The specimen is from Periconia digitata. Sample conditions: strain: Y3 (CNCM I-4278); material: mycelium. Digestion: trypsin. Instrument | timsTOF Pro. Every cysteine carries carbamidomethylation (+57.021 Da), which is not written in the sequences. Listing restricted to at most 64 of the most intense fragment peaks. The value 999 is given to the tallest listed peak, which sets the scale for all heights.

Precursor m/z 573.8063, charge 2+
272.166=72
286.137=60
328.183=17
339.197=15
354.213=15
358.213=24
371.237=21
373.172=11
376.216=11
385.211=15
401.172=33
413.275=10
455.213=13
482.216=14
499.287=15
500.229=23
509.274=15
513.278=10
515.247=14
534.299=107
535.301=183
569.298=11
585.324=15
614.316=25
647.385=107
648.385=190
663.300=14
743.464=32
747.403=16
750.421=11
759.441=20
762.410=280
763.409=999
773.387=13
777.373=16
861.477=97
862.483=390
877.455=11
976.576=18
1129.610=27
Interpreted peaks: [(272.166, "y2"), (286.137, "b3"), (328.183, "internal DLV"), (354.213, "y3-NH3"), (371.237, "y3"), (385.211, "b4"), (482.216, "b5-H2O"), (500.229, "b5"), (534.299, "y4"), (647.385, "y5"), (762.410, "y6"), (861.477, "y7")]
Candidate: GDLVDLYVPR
Conf.: very strong
Modified residues: none | Molecular formula: C52H83N13O16 | Monoisotopic mass: 1145.6081 Da | Precursor error: -8.7 ppm | Share of listed intensity explained: 28% | Cleavages seen: 6 of 9 | Source protein: 40S ribosomal protein S21 (PDIGIT_LOCUS8004, A0A9W4UFA6) | Taxon: Periconia digitata